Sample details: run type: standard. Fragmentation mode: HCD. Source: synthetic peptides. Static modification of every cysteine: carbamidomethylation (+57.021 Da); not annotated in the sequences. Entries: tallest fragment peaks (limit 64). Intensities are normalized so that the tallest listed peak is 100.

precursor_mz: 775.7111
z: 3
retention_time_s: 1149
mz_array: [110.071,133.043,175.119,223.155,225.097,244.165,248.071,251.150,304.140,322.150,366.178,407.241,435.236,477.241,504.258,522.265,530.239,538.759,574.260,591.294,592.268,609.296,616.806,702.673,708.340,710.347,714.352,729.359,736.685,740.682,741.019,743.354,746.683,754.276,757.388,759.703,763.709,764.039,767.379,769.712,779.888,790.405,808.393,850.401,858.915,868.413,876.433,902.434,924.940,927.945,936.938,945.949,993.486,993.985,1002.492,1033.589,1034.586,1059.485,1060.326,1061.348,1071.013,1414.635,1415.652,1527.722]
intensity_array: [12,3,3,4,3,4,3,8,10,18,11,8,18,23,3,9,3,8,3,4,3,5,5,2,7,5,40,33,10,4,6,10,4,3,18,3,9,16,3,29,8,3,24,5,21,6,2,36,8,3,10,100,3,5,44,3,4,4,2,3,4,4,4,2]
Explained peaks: 175.119 [y1+ +R] | 477.241 [y5+] | 592.268 [y6+ +D] | 538.759 [y11++] | 616.806 [y13++ +GV] | 729.359 [y16++ +PGA] | 779.888 [y17++ +T] | 808.393 [y18++ +G] | 858.915 [y19++ +T] | 902.434 [y20++ +S] | 945.949 [y21++ +S] | 1002.492 [y22++ +L] | 1071.013 [y23++ +H] | 714.352 [y23+++] | 322.150 [b3+ +PSH] | 435.236 [b4+ +L] | 522.265 [b5+ +S] | 609.296 [b6+ +S] | 710.347 [b7+ +T] | 868.413 [b9+ +GT] | 924.940 [b20++] | 574.260 [y6-H2O+] | 366.178 [y7-NH3++] | 1059.485 [y11-NH3+] | 530.239 [y11-NH3++] | 936.938 [y21-H2O++] | 993.486 [y22-H2O++] | 993.985 [y22-NH3++] | 304.140 [b3-H2O+] | 504.258 [b5-H2O+] | 591.294 [b6-H2O+] | 850.401 [b9-H2O+] | 708.340 [b16-H2O++] | 407.241 [a4+] | 769.712 [parent-H2O+++] | 223.155 [internal HL-CO] | 225.097 [internal SH] | 251.150 [internal HL] | 110.071 [immonium H]
Suggested sequence: PSHLSSTGTPGAGVPSSGRDGGTSR (99%)
Chemical formula: C93H153N33O37; Calculated mass: 2324.1105 Da; Precursor mass error: +0.4 ppm; Cleavages seen: 13 of 24; Order not shown by the fragments: P1-S2, P10-A12, G13-V14, P15-R19, G21-S24